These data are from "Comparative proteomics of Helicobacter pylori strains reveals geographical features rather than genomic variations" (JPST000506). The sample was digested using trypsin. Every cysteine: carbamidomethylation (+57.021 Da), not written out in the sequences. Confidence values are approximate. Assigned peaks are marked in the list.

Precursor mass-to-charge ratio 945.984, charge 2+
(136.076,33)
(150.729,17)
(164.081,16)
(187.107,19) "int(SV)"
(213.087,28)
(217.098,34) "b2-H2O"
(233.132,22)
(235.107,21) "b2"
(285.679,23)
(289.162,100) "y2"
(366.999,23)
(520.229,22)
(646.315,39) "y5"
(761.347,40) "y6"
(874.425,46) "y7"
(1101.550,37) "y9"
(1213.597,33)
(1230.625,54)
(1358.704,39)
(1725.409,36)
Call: FSVSLQQNLLDELDNR [90%]
Calculated monoisotopic mass: 1889.9483 Da; Explained intensity: 49%; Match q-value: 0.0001; Protein match: Putative nickel-responsive regulator (HP_1338, O25896); Location: 13-28; Protein's organism: Helicobacter pylori; Measured neutral mass: 1889.953 Da; Order not shown by the fragments: F1-S2, V3-Q7, N8-L9, E12-D14, N15-R16